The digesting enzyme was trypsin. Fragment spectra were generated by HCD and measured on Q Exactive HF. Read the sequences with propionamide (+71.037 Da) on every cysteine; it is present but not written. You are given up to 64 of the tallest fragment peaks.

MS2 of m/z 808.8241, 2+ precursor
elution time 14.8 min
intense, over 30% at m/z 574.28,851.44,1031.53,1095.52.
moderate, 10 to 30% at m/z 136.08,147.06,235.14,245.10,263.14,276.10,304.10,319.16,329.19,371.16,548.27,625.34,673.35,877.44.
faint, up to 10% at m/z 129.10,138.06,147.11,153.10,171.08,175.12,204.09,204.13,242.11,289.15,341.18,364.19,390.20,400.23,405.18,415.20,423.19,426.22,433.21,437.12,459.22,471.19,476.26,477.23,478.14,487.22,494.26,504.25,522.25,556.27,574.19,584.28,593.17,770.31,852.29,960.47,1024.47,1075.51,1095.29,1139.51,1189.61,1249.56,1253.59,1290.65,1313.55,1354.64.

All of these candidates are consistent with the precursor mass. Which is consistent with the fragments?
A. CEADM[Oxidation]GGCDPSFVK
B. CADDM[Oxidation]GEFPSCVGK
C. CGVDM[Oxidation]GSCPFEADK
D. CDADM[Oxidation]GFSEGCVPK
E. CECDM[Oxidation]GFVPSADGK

E, namely CECDM[Oxidation]GFVPSADGK.

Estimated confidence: 0.99
Peak assignments: 147.11 y1, 204.13 y2, 319.16 y3, 390.20 y4, 477.23 y5, 574.28 y6, 673.35 y7, 877.44 y9, 1024.47 y10, 1139.51 y11, 1313.55 y12, 304.10 b2, 593.17 b4, 129.10 y1-18, 459.22 y5-18, 556.27 y6-18, 1075.51 y11-64, 147.06 a1, 276.10 a2, 371.16 int. PSAD, 437.12 int. CDM[Oxidation]
Apparently also in the isolation window: YVTSAPM[Oxidation]PEPQAPGR [z=2] - 175.12 y1, 263.14 b2, 329.19 y3, 364.19 b3, 400.23 y4, 522.25 b5, 625.34 y6, 851.44 y8, 1095.52 y10, 1253.59 y12, 1354.64 y13